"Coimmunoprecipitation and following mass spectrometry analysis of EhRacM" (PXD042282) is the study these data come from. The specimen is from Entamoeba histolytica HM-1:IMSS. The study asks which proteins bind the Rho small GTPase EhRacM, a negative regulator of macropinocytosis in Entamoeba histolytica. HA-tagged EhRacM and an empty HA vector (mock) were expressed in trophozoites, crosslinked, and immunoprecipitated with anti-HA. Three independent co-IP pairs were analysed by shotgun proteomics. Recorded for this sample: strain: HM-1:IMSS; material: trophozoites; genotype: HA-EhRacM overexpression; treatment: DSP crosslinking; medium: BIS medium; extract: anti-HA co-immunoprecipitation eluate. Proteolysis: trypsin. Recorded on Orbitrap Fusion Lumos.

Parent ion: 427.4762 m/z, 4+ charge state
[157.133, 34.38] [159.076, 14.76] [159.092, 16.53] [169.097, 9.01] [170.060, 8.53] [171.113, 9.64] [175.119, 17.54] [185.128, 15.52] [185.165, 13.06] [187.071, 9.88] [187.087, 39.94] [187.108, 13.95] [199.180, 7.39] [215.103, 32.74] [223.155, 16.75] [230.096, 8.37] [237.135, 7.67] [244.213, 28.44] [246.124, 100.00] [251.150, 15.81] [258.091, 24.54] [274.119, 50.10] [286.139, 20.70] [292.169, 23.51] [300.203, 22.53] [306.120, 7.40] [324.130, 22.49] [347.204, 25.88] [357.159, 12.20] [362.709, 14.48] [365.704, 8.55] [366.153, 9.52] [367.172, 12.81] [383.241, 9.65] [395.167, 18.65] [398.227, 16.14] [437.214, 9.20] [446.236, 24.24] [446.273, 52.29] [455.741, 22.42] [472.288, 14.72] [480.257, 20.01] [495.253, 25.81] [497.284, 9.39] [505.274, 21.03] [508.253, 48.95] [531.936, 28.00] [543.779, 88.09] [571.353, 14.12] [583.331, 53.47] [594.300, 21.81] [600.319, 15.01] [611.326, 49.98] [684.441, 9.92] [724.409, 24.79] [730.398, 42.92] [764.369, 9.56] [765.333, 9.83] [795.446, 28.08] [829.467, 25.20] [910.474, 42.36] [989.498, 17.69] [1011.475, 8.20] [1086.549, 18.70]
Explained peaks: 157.133 [a2] | 175.119 [y1] | 185.128 [b2] | 292.169 [y5^2] | 306.120 [int(GEH-18)] | 324.130 [int(GEH)] | 347.204 [y3] | 357.159 [int(PC(+57.02)V)] | 365.704 [y6^2] | 395.167 [int(AGEH)] | 437.214 [int(GEHL)] | 446.236 [y11^3] | 446.273 [y4] | 480.257 [a5] | 495.253 [y8^2] | 508.253 [b5] | 531.936 [y14^3] | 543.779 [y9^2] | 583.331 [y5] | 600.319 [y10^2] | 730.398 [y6] | 829.467 [y7] | 989.498 [y8] | 1086.549 [y9]
Candidate sequences:
1) IAGEHLPC(+57.02)VFHVTAR (99%)
Modified residues: carbamidomethylation on C8
Chemical formula: C76H119N23O20S
Precursor mass error: +2.0 ppm
Backbone bonds with an ion: 12 of 14
From protein: pyruvate dehydrogenase (NADP(+)) (EHI_051060, C4LTX6)
Protein positions: 96-110
Species: Entamoeba histolytica
Apparently also in the isolation window: SWVDAINNHVK, 3+, precursor 428.22. Ions: 274.119 [b2] | 383.241 [y3] | 497.284 [y4] | 611.326 [y5] | 724.409 [y6] | 795.446 [y7] | 910.474 [y8]